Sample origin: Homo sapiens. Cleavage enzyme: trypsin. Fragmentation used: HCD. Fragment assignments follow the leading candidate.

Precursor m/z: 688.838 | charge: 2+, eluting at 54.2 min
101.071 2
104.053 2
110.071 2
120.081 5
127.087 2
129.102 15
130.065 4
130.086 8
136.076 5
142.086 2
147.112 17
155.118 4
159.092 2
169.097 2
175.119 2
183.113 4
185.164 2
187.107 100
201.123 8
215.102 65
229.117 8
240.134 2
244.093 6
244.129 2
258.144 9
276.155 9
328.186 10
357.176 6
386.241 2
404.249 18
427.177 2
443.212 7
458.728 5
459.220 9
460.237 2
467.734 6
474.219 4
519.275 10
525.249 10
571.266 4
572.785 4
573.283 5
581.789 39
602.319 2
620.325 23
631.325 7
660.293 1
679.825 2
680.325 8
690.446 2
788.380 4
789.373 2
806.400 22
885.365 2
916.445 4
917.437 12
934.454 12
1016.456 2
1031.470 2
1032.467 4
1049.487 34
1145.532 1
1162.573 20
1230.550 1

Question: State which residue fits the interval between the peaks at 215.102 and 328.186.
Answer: For a gap of 113.084, the match is leucine or isoleucine (L/I), with residue mass 113.084.

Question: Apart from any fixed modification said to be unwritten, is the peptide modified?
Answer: No modification to report.

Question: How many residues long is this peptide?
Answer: Residues: 11.

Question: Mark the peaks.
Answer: 147.112 is y1 +K | 276.155 is y2 +E | 404.249 is y3 +K | 519.275 is y4 +D | 620.325 is y5 +T | 806.400 is y6 +W | 934.454 is y7 +Q | 467.734 is y7^2 | 1049.487 is y8 +D | 525.249 is y8^2 | 1162.573 is y9 +L | 581.789 is y9^2 | 631.325 is y10^2 +V | 215.102 is b2 +DV | 328.186 is b3 +L | 443.212 is b4 +D | 571.266 is b5 +Q | 1230.550 is b10 | 129.102 is y1-H2O | 130.086 is y1-NH3 | 258.144 is y2-H2O | 386.241 is y3-H2O | 602.319 is y5-H2O | 789.373 is y6-NH3 | 916.445 is y7-H2O | 917.437 is y7-NH3 | 458.728 is y7-H2O^2 | 459.220 is y7-NH3^2 | 1031.470 is y8-H2O | 1032.467 is y8-NH3 | 1145.532 is y9-NH3 | 572.785 is y9-H2O^2 | 187.107 is a2 | 679.825 is parent-H2O^2 | 680.325 is parent-NH3^2 | 201.123 is int. LD-CO | 229.117 is int. LD | 244.093 is int. DQ | 244.129 is int. DK | 357.176 is int. LDQ | 474.219 is int. TDKE | 101.071 is immonium Q | 159.092 is immonium W | 573.283 is y9-H2O^2 M+1

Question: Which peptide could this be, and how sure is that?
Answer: DVLDQWTDKEK [very strong, 99%]

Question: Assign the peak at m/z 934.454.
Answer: For m/z 934.454, the assignment is y7: the last 7 residues (QWTDKEK), charge 1+.